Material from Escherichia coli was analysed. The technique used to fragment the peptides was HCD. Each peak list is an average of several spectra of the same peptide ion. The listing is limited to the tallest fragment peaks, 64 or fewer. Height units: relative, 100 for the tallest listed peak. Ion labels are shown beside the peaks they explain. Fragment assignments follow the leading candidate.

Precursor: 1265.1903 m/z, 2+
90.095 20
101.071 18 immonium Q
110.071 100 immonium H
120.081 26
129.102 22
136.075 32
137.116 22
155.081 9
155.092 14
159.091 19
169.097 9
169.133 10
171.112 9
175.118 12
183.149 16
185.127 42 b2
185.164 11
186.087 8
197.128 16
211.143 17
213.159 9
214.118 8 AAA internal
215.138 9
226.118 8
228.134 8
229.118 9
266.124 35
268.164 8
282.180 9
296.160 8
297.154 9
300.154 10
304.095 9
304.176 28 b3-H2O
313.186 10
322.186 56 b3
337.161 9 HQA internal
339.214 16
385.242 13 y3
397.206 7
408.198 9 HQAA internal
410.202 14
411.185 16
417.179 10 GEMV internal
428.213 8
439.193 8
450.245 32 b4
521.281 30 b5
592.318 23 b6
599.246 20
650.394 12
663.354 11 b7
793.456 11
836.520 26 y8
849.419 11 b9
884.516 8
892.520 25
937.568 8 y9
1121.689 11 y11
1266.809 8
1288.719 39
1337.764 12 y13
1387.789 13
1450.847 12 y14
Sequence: ALHQAAAGEMVLSEALTPVLAASLR(+10.01)
Confidence: high, 99%
Elemental formula: C104[13C]6H187N27[15N]4O34S; From protein: Nitrate/nitrite response regulator protein NarL (narL, P0AF28); Position in protein: 119-143; Order taken from the database: A1-L2, G8-E9, M10-V11, S13-E14, A15-L16, P18-A22, S23-R25